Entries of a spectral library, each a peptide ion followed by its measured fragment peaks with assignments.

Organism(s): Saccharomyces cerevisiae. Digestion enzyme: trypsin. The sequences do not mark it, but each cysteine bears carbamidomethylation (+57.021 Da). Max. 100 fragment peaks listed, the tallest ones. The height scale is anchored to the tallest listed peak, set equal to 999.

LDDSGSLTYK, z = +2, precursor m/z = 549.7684
```text
229.119, 57 b2
229.140, 41
230.110, 30
231.117, 23
239.110, 33
248.085, 29
257.091, 22
261.086, 24
265.120, 27
285.093, 40
288.084, 38
300.132, 22
302.101, 49
310.177, 58 y2
311.170, 53
329.109, 23
344.145, 69 b3
347.116, 28 int DSGS
354.167, 24
362.148, 26
373.177, 30
374.217, 22
381.684, 52
397.102, 34
407.155, 39
410.155, 27
411.222, 152 y3
413.149, 26
428.221, 24
431.179, 34 b4
444.132, 23
448.189, 46
449.207, 27
461.199, 26
462.144, 46
463.226, 41
484.727, 49
489.255, 119
493.203, 28
506.238, 36
510.236, 34
511.180, 37
522.259, 39
524.305, 101 y4
525.753, 34
529.234, 33
533.753, 39
539.205, 25
540.198, 23
542.761, 527
543.248, 58
551.764, 23
552.195, 29
557.225, 27 b6-H2O
559.288, 22
560.232, 42
561.254, 125
563.242, 44
575.226, 32 b6
580.188, 26
593.220, 35
596.255, 107
604.283, 280
611.333, 73 y5
622.241, 29
625.213, 26
635.264, 25
640.262, 25
641.239, 36
652.295, 33
668.357, 476 y6
670.444, 28
676.281, 50
688.360, 22
715.316, 87
717.314, 29
725.319, 29
732.338, 206
735.333, 89
737.379, 31 y7-H2O
755.387, 134 y7
799.319, 51
840.352, 39
845.376, 25
845.422, 199
848.408, 108
852.421, 147 y8-H2O
854.402, 23
869.543, 32
870.369, 25
870.416, 999 y8
912.427, 25
967.438, 83 y9-H2O
974.467, 41
985.446, 538 y9
986.414, 55
996.417, 34
1024.467, 28
1080.519, 253
1098.529, 343 p
```
Conf.: 99%

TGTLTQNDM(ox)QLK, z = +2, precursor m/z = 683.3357
```text
232.133, 124 a3
234.126, 243
242.116, 293 b3-H2O
243.168, 134 y2-NH3
260.125, 699 b3
260.136, 112
260.200, 213 y2
326.131, 111
327.201, 373
345.208, 112
355.197, 363 b4-H2O
373.210, 172 b4
384.226, 105
390.234, 105
391.201, 84
403.235, 74
408.222, 107
410.238, 85
426.226, 81
428.252, 180
437.704, 78 y7-H2O^2
438.227, 73
439.244, 133
441.173, 97
446.260, 149
446.709, 171 y7^2
456.246, 485 b5-H2O
470.716, 142
471.290, 76 y4-CH4SO
488.728, 285 y8-NH3^2
497.243, 239 y8^2
498.240, 101
505.163, 111
510.729, 155
522.187, 82
522.279, 174
538.768, 86
539.294, 89
543.217, 145
545.265, 111 y9-NH3^2
548.280, 78
553.776, 172 y9^2
563.847, 95
564.794, 79
574.274, 139
574.323, 101
595.292, 139 y10-H2O^2
602.312, 383 b6
604.303, 236 y10^2
606.783, 108
608.807, 128
615.241, 102
617.786, 101
624.801, 107
627.782, 73
630.826, 151
632.810, 153 y11^2
633.790, 123
642.323, 264
650.321, 239 y5
651.851, 131
652.312, 100
655.313, 112
665.321, 96
665.831, 73
666.321, 123
666.783, 122
666.807, 94
674.330, 949 p-H2O^2
674.829, 999 p-NH3^2
675.799, 228
677.594, 79
685.305, 558
700.337, 89
700.362, 156 y6-CH4SO
706.235, 108
714.322, 127
729.342, 103
745.383, 105
747.332, 80 y6-NH3
764.359, 811 y6
771.391, 106
785.311, 115
811.383, 148
827.223, 75
828.414, 248 y7-CH4SO
830.343, 100
874.404, 124 y7-H2O
887.422, 81
892.373, 129
892.416, 452 y7
929.479, 211
978.406, 89 b9
993.464, 724 y8
1020.450, 119
1072.431, 73
1107.549, 110
1208.587, 465
1213.505, 102
1319.631, 97
```
Conf.: 99%

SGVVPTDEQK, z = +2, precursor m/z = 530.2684
```text
216.132, 25 a3
244.129, 122 b3
246.910, 11
257.167, 14
273.173, 20
274.099, 18
275.169, 11 y2
314.135, 21 int PTD
315.204, 61
326.168, 16
328.111, 13
343.198, 45 b4
359.171, 21 y6^2
359.180, 20
359.189, 12
359.677, 43
371.160, 12
371.194, 16
372.261, 11
379.213, 11
386.198, 20 y3-H2O
387.187, 11 y3-NH3
395.540, 11
396.680, 13
402.717, 12
404.211, 34 y3
407.203, 16
412.735, 23
424.177, 10
429.213, 12
443.176, 40 int PTDE
450.737, 19
450.751, 12
451.756, 20
457.236, 12
458.225, 11
460.208, 12
475.199, 15
475.265, 17
476.728, 13
498.776, 21
519.237, 15 y4
520.239, 26
522.762, 21
526.207, 11
537.202, 15
544.246, 11
550.234, 13
553.229, 17
572.240, 13
575.234, 14
583.814, 11
589.241, 25
601.234, 13
603.564, 11
605.248, 12
620.288, 37 y5
621.271, 14
637.276, 12
655.308, 34
675.307, 11
682.301, 13
693.362, 14
699.336, 13 y6-H2O
700.303, 11 y6-NH3
711.366, 26
717.339, 999 y6
717.412, 13
718.612, 13
804.436, 14
815.377, 12
816.405, 271 y7
916.460, 12
1061.478, 37
```
Conf.: 99%

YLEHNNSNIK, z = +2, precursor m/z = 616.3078
```text
243.134, 10
249.159, 24 a2
373.214, 11
394.713, 10
406.193, 18 b3
412.150, 12
414.717, 13
415.694, 10
454.747, 10
504.214, 14
507.221, 10
526.755, 22
531.781, 15
534.773, 22 y9^2
574.280, 16
575.313, 26 y5
607.299, 49 p-H2O^2
608.939, 14
645.290, 14
689.356, 29 y6
702.367, 13
771.340, 15 b6
826.409, 70 y7
955.456, 104 y8
956.378, 10
1231.605, 999 p
```
Conf.: 99%

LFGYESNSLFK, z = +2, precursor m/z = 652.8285
```text
233.164, 321 a2
261.150, 60
261.159, 114 b2
262.120, 13
276.167, 15 y2-H2O
288.151, 12
294.179, 70 y2
302.183, 12
313.110, 15
315.160, 18
318.182, 204 b3
334.175, 23
340.164, 58
350.141, 20
357.108, 12
362.136, 15
368.160, 22 int FGY
379.204, 16
382.136, 16
383.123, 18
384.186, 35
390.200, 11
392.146, 25
396.185, 11
400.146, 66
402.152, 15
402.195, 23 int SNSL
407.262, 71 y3
410.235, 15
411.117, 14
418.197, 12
423.132, 12
437.165, 12 int GYES
446.211, 13
453.248, 139 a4
473.181, 15
476.172, 13
481.242, 20 b4
485.239, 22 y8-H2O^2
489.297, 12
494.293, 71 y4
495.218, 11
497.203, 48 int FGYE
497.234, 13
515.206, 24
516.170, 12
522.798, 15
532.241, 12
547.258, 11
552.184, 12
562.263, 13
565.268, 26
566.295, 16
573.260, 17
575.203, 14
582.296, 13
583.295, 17
584.284, 27
592.274, 13 b5-H2O
592.808, 19
593.212, 11
596.708, 19
597.404, 16
601.276, 39
601.775, 41
608.339, 133 y5
609.285, 51
620.227, 11
635.352, 11
638.238, 21
643.824, 86 p-H2O^2
644.323, 103 p-NH3^2
661.296, 12
676.291, 12
677.341, 21
682.256, 12
695.369, 447 y6
706.324, 12
708.343, 12
723.336, 34
733.310, 62
752.327, 16
767.294, 25
785.298, 16
795.288, 15
806.400, 39 y7-H2O
824.342, 14
824.412, 455 y7
863.356, 18
880.377, 107 b8-H2O
886.288, 18
898.397, 38 b8
987.430, 21
987.474, 268 y8
991.586, 13
1026.490, 21 y9-H2O
1044.500, 999 y9
1045.461, 21
1191.569, 517 y10
1304.650, 290 p
```
Conf.: 99%